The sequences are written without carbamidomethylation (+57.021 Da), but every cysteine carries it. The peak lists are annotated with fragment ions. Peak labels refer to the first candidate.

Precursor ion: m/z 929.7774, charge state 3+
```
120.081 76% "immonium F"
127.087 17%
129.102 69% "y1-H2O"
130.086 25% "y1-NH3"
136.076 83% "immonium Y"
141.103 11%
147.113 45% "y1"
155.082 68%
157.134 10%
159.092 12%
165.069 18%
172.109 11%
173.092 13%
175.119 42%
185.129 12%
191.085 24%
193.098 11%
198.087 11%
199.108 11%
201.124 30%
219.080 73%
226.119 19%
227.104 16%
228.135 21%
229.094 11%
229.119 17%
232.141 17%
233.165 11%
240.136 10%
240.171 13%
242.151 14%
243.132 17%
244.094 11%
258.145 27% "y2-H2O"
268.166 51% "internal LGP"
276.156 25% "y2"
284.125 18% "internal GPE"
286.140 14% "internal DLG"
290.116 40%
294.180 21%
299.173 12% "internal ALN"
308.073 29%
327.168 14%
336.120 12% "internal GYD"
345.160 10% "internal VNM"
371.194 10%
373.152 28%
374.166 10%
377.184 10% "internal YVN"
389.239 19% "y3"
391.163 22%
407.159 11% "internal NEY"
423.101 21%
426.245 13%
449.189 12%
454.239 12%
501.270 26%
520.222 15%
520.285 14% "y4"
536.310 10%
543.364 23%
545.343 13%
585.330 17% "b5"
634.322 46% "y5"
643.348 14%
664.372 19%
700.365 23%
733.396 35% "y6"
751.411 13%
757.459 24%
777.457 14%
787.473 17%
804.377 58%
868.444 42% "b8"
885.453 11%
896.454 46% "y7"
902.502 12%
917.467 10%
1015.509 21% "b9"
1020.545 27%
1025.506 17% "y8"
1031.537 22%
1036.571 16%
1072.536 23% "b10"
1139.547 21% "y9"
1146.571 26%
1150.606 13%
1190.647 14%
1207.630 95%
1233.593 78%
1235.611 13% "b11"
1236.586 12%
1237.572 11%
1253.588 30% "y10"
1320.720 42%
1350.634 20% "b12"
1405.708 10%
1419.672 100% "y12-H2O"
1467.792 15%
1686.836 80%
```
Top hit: KVEDLGPEFGYDALNNEYVNMIEK (0.99)
Modifications: none | Formula: C124H187N29O42S | Matched intensity: 38% | Cleavages seen: 16 of 23 | Peptide ends: one end was not made by the enzyme | Residues the ladder does not order: K1-L5, G6-E8, A13-L14

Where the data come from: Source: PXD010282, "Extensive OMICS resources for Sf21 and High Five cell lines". Species listed for the study: Spodoptera frugiperda and Trichoplusia ni. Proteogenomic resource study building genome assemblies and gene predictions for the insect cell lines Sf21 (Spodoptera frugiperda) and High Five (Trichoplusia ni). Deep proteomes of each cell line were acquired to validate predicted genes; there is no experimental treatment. The sample: strain: Sf21; material: cells; extract: tryptic peptides, high pH reversed-phase prefractionated; method: MaxQuant Andromeda peak list, HCD FTMS. enzyme=trypsin. The peak lists were processed by MaxQuant, which moves fragments of known charge to their 1+ m/z.